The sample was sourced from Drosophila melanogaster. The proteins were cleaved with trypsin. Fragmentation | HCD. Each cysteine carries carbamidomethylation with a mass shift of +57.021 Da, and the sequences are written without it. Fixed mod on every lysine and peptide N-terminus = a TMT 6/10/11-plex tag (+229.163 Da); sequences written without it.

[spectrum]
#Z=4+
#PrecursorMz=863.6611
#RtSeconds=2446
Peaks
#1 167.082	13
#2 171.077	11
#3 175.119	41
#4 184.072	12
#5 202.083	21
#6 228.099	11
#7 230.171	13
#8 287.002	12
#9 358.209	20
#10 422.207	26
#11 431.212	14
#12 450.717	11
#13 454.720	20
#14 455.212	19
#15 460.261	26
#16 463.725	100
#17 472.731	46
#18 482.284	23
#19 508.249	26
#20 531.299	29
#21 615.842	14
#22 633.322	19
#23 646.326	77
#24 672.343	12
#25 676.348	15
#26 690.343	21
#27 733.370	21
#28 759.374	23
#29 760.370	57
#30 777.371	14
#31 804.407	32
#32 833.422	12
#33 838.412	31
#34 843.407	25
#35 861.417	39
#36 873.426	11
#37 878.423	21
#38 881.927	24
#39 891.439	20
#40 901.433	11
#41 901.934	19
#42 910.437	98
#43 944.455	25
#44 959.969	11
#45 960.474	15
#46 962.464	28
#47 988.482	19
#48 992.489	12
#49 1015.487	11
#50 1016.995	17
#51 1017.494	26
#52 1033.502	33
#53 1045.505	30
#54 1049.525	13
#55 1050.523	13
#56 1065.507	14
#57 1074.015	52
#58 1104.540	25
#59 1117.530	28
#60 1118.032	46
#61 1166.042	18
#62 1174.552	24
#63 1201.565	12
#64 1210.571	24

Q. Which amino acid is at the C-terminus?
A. Arginine (R)

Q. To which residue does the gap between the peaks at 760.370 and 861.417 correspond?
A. That is a gap of 101.047, so it matches threonine (T) (residue mass 101.048).

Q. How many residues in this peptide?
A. A total of 37 residues.

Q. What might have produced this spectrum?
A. TEADNTTAANSGGGGVGSGTSSGGGASANGTATPARR
Assignment confidence: very high

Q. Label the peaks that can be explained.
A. 175.119 y1, 672.343 y15++, 759.374 y17++, 838.412 y19++, 881.927 y20++, 910.437 y21++, 959.969 y22++, 988.482 y23++, 1016.995 y24++, 1045.505 y25++, 1074.015 y26++, 1117.530 y27++, 1174.552 y28++, 460.261 b2, 531.299 b3, 646.326 b4, 760.370 b5, 861.417 b6, 962.464 b7, 1033.502 b8, 1104.540 b9, 482.284 y4-NH3, 901.433 y21-H2O++, 1065.507 y26-NH3++, 1166.042 y28-NH3++, 843.407 b6-H2O, 944.455 b7-H2O, 1015.487 b8-H2O, 1201.565 b10-NH3, 833.422 a6, 184.072 internal NS-H2O, 202.083 internal NS, 230.171 cleaved tag, 901.934 y21-H2O++ iso1, 960.474 y22++ iso1, 1017.494 y24++ iso1, 1118.032 y27++ iso1

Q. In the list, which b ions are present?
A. b2, b3, b4, b5, b6, b7, b8 and b9.

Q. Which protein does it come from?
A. Lysine-specific demethylase 5 (Kdm5, Q9VMJ7), residues 5 to 41.

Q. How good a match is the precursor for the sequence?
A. Referenced to the computed m/z of 863.6612, the error is -0.2 ppm.

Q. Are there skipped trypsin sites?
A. Missed after R36; count 1.